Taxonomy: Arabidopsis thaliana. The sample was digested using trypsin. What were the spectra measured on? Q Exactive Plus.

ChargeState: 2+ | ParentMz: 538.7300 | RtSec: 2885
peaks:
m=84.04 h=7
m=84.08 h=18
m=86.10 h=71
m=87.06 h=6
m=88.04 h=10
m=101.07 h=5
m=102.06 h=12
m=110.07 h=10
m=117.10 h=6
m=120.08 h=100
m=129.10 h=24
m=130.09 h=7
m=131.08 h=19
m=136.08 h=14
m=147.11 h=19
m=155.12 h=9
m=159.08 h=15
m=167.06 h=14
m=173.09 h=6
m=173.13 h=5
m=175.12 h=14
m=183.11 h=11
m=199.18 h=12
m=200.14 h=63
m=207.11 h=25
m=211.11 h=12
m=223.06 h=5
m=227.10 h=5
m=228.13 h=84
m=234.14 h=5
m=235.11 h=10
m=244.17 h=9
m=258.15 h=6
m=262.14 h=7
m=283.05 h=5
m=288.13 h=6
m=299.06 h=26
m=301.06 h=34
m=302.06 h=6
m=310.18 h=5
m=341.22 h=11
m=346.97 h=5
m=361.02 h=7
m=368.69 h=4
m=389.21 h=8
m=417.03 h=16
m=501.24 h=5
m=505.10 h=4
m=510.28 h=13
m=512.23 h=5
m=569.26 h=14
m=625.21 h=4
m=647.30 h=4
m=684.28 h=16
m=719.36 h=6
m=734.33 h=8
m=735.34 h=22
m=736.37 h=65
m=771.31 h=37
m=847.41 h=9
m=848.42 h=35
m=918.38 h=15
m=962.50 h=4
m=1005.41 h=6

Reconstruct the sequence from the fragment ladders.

Neutral precursor mass: 1075.445 Da, from m/z 538.7300 at charge 2+.

y series (read from the C-terminus; start 19.018, water plus a proton):
y1 147.11: +128.09 = K
y2 262.14: +115.03 = D
y4 512.23: +250.09 = perhaps C + F, or S + Y (order unknown)
y5 569.26: +57.03 = G
y6 684.28: +115.02 = D
y7 771.31: +87.03 = S
y8 918.38: +147.07 = F
y9 1005.41: +87.03 = S
From the last y ion to the intact peptide (MH+): 71.04 = A

Together the steps give ASFSDG<250.09>DK, with each open stretch written as its mass.

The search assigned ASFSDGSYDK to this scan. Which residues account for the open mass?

SY weighs 250.095, for the gap of 250.09.
Peptide mass: 1075.446 Da (calculated).

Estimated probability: 99%
Matched peaks: 84.08 = imm. K-NH3, 88.04 = imm. D, 120.08 = imm. F, 129.10 = y1-H2O, 130.09 = y1-NH3, 131.08 = a2, 136.08 = imm. Y, 147.11 = y1, 159.08 = b2, 262.14 = y2, 288.13 = b3-H2O, 512.23 = y4, 569.26 = y5, 684.28 = y6, 771.31 = y7, 918.38 = y8, 1005.41 = y9